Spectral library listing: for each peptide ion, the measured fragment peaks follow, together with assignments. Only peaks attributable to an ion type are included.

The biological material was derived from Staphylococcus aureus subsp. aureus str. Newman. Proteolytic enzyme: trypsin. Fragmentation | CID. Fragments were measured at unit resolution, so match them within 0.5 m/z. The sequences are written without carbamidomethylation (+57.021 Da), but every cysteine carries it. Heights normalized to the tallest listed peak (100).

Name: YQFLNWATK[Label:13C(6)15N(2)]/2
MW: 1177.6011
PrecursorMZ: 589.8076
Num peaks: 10
275.2 5 b2-NH3
292.1 23 b2
439.2 7 b3
508.3 3 y8++
627.4 10 y5
740.6 18 y6
887.6 100 y7
888.6 2 y7 M+1
923.6 3 b7
998.7 2 y8-NH3
Chance of being right: 0.99

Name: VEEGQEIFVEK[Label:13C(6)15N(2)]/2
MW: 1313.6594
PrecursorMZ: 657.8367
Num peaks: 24
201.1 8 a2
229.0 20 b2
266.2 4 y2-H2O
284.2 7 y2
330.2 4 a3
340.3 2 b3-H2O
358.2 6 b3
383.2 9 y3
526.3 3 b5-NH3
530.3 39 y4
643.5 19 y5
648.8 13 prec-H2O++
672.3 5 b6
767.3 2 b7-H2O
772.5 25 y6
785.4 10 b7
900.6 10 y7
914.5 2 b8-H2O
932.5 10 b8
957.6 49 y8
1031.6 11 b9
1086.6 100 y9
1160.5 10 b10
1215.7 5 y10
Chance of being right: 0.99

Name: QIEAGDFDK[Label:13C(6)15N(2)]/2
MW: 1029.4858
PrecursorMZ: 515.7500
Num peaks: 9
225.1 3 b2-NH3
354.2 5 b3-NH3
417.2 4 y3
425.2 4 b4-NH3
506.7 100 prec-H2O++
532.3 3 y4
589.3 14 y5
660.4 10 y6
789.4 6 y7
Chance of being right: 0.99

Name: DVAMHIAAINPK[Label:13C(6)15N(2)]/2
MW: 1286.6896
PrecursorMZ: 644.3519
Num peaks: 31
215.0 8 b2
234.1 5 y2-H2O
252.1 13 y2
286.1 22 b3
349.2 8 y3-NH3
366.2 16 y3
436.2 51 y8++
479.4 10 y4
501.7 24 y9++
526.2 16 a5
537.4 67 y10++
550.3 22 y5
551.5 8 y5 M+1
554.2 41 b5
586.9 36 y11++
621.4 100 y6
622.4 13 y6 M+1
635.1 34 prec-H2O++
667.4 43 b6
734.5 75 y7
738.4 22 b7
791.4 17 b8-H2O
809.4 20 b8
871.6 82 y8
872.5 7 y8 M+1
922.5 38 b9
1002.6 22 y9
1003.6 17 y9 M+1
1036.6 34 b10
1073.6 14 y10
1074.7 5 y10 M+1
Chance of being right: 0.99

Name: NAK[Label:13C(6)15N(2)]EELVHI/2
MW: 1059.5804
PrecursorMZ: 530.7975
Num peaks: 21
186.1 2 b2
269.1 22 y2
368.3 6 y3
433.3 2 b4-H2O
438.3 36 y7++
451.2 19 b4
465.3 100 b8++
474.1 48 y8++
481.3 8 y4
521.7 29 prec-H2O++
580.3 6 b5
592.5 2 y5-H2O
610.3 12 y5
693.5 6 b6
739.4 36 y6
740.5 3 y6 M+1
774.5 7 b7-H2O
775.5 7 b7-NH3
792.5 63 b7
793.4 4 b7 M+1
875.6 13 y7
Chance of being right: 0.99